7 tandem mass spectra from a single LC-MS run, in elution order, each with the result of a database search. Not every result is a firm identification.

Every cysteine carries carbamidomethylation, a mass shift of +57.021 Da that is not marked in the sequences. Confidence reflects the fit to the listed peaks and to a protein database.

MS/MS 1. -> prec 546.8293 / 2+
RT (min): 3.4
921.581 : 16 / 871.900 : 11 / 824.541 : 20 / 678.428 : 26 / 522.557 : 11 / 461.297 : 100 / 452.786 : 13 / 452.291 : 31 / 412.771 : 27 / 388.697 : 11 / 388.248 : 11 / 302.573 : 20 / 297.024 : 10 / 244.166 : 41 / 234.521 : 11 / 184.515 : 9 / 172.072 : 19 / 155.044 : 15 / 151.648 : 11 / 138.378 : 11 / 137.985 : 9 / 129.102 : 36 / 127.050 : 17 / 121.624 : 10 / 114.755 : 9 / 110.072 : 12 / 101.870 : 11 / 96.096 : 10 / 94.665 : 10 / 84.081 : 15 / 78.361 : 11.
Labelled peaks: 84.081 is K-NH3 immonium, 129.102 is y1-H2O, 155.044 is b2-NH3, 172.072 is b2, 244.166 is y2, 412.771 is y7(2+), 452.786 is y8-NH3(2+), 461.297 is y8(2+), 678.428 is int PPNKLK, 824.541 is y7, 921.581 is y8
First choice: GNPPNKLKPK
How sure: 90%
Lower-ranked matches: n/a

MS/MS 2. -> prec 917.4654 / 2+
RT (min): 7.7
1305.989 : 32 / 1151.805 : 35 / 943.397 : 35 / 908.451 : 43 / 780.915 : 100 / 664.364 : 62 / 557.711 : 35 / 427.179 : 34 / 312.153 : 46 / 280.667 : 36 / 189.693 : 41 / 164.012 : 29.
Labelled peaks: 312.153 is int PVD, 427.179 is int PVDD, 664.364 is y5, 780.915 is y13(2+), 908.451 is prec-H2O(2+), 943.397 is b9
First choice: SGEPVDDKDVKPKYEK
How sure: 60%
Lower-ranked matches: something else (confidence 40%)

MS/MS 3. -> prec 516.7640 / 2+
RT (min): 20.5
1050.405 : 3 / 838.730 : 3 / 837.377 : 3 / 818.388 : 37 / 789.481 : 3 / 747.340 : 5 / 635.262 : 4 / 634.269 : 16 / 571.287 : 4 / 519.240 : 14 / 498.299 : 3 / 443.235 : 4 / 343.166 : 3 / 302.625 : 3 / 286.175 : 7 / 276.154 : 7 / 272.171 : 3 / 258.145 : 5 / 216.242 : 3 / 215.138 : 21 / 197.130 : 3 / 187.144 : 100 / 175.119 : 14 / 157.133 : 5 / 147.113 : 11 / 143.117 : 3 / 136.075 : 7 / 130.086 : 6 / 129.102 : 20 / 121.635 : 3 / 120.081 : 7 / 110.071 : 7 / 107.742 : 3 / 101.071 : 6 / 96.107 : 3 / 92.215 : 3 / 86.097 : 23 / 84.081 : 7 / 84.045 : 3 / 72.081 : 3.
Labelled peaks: 84.045 is E-H2O immonium, 84.081 is K-NH3 immonium, 86.097 is L/I immonium, 129.102 is y1-H2O, 130.086 is y1-NH3, 147.113 is y1, 187.144 is a2, 197.130 is b2-H2O, 215.138 is b2, 258.145 is y2-H2O, 276.154 is y2, 286.175 is b3, 519.240 is y5, 634.269 is y6, 818.388 is y8
First choice: TIAIDGGEEK
How sure: 99%
Lower-ranked matches: n/a

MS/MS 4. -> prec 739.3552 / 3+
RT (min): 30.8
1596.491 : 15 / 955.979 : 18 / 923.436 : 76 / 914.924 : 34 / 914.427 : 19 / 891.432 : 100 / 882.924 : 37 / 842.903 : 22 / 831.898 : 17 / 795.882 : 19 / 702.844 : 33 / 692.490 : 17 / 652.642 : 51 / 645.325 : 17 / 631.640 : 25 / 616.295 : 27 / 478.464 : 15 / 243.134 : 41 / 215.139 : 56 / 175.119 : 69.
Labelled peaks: 175.119 is y1, 215.139 is a2, 243.134 is b2, 645.325 is y10(2+), 702.844 is y11(2+), 795.882 is y13(2+), 891.432 is y16-CH4SO(2+), 914.427 is y16-H2O(2+), 914.924 is y16-NH3(2+), 923.436 is y16(2+)
First choice: LEQPSAADDSVGM[Oxidation]WERPRR
How sure: 90%
Lower-ranked matches: n/a

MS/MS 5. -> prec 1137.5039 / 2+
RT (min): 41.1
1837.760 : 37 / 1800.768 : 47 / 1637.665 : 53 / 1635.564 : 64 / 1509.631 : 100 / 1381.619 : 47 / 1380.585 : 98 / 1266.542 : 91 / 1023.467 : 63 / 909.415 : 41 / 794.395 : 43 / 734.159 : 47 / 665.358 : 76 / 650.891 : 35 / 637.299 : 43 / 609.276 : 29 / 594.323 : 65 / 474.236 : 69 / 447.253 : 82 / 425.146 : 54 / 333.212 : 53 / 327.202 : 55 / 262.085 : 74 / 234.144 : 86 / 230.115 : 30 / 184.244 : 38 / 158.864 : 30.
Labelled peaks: 234.144 is y2, 262.085 is int NM[Oxidation], 327.202 is b3, 333.212 is y3, 425.146 is int NM[Oxidation]Y, 447.253 is y4, 474.236 is b4, 594.323 is y5, 637.299 is b5, 665.358 is y6, 794.395 is y7, 909.415 is y8, 1023.467 is y9, 1266.542 is y11, 1380.585 is y12, 1509.631 is y13, 1800.768 is y15
First choice: LVNM[Oxidation]YQENDQNDEAFNVSK
How sure: 99%
Lower-ranked matches: n/a

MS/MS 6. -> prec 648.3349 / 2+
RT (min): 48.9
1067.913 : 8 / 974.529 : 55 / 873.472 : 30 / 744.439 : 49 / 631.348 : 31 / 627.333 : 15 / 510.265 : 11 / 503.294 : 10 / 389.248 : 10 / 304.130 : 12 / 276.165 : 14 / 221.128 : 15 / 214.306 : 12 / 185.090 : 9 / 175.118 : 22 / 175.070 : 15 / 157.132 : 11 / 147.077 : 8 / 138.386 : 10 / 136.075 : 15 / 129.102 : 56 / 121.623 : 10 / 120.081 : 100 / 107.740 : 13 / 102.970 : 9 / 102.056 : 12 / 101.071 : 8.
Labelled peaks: 101.071 is Q immonium, 102.056 is E immonium, 120.081 is F immonium, 147.077 is a2, 175.070 is b2, 175.118 is y1, 276.165 is y2, 304.130 is b3-H2O, 389.248 is y3, 503.294 is y4, 631.348 is y5, 744.439 is y6, 873.472 is y7, 974.529 is y8
First choice: SSFTELQNITR
How sure: 99%
Lower-ranked matches: n/a

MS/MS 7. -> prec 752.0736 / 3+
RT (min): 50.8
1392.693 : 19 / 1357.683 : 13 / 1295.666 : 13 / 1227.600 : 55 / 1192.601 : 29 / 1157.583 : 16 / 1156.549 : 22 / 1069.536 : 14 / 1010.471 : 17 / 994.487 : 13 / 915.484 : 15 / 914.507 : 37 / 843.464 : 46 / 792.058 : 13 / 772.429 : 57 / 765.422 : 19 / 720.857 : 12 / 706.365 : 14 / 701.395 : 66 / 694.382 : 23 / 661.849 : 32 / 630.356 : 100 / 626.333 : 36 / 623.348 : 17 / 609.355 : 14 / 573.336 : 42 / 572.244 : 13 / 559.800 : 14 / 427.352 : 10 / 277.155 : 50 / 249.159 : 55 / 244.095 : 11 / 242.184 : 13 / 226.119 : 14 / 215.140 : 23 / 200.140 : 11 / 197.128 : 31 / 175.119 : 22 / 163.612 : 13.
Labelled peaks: 175.119 is y1, 197.128 is int TL-H2O, 215.140 is int TL, 226.119 is int AGP, 242.184 is b2, 573.336 is y5, 626.333 is b12-H2O(2+), 630.356 is y6, 661.849 is b13-H2O(2+), 701.395 is y7, 706.365 is b14(2+), 772.429 is y8, 843.464 is y9, 914.507 is y10
First choice: KIPELNTETAATAAAAAGPSTLR
How sure: 90%
Lower-ranked matches: n/a

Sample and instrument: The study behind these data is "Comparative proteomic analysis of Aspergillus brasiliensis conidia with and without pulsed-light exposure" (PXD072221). Species of origin: Aspergillus brasiliensis CBS 101740. Conditions of this sample: strain: CBS 101740; material: conidia; treatment: untreated control; dose: 0 J/cm2. Digestion was done with trypsin. Measurements were performed with Q Exactive HF as the instrument.